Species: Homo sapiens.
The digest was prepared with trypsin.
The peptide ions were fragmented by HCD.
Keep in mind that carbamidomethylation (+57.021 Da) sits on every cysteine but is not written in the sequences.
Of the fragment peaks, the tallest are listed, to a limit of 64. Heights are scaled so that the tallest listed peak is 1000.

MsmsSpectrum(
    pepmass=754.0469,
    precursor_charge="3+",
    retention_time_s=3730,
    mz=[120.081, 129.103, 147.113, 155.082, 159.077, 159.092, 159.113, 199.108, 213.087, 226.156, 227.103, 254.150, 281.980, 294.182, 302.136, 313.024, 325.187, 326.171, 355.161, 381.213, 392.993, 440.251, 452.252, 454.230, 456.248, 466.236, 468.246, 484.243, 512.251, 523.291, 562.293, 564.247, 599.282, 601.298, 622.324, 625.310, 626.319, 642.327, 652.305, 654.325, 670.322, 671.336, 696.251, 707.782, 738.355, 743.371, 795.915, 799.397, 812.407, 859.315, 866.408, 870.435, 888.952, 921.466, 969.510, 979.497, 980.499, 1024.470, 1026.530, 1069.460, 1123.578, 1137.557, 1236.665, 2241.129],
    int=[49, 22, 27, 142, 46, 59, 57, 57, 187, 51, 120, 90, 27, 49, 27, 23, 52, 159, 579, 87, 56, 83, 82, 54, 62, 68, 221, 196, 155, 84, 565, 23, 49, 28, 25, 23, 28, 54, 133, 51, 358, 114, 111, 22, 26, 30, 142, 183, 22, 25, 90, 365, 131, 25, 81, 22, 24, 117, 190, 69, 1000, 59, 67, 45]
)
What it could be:
#1 ASPDLWPEQLPGVAEFAASFK | 0.99
Elemental formula: C106H154N24O31 | Precursor error: -1.0 ppm | Explained intensity: 85% | Organism: Homo sapiens | Observed mass: 2259.119 Da | Order not shown by the fragments: A1-S2, P3-L5, P7-Q9, E15-F16
Ions assigned: 120.081 (imm F), 129.103 (y1-H2O), 147.113 (y1), 155.082 (int PG), 159.077 (b2), 159.092 (imm W), 199.108 (int PE-CO), 213.087 (int PD), 227.103 (int PE), 254.150 (int PGV), 294.182 (y2), 325.187 (int PGVA), 326.171 (int PDL), 355.161 (int PEQ), 381.213 (y3), 452.252 (y4), 454.230 (int PGVAE), 456.248 (a5), 466.236 (b5-H2O), 468.246 (int PEQL), 484.243 (b5), 512.251 (int PDLW), 523.291 (y5), 562.293 (y11++), 601.298 (int PGVAEF), 622.324 (int PEQLPG), 642.327 (a6), 652.305 (b6-H2O), 670.322 (b6), 795.915 (y15++), 799.397 (y7), 870.435 (y8), 888.952 (y16++), 969.510 (y9), 1024.470 (b9), 1026.530 (y10), 1123.578 (y11), 1137.557 (b10), 1236.665 (y12)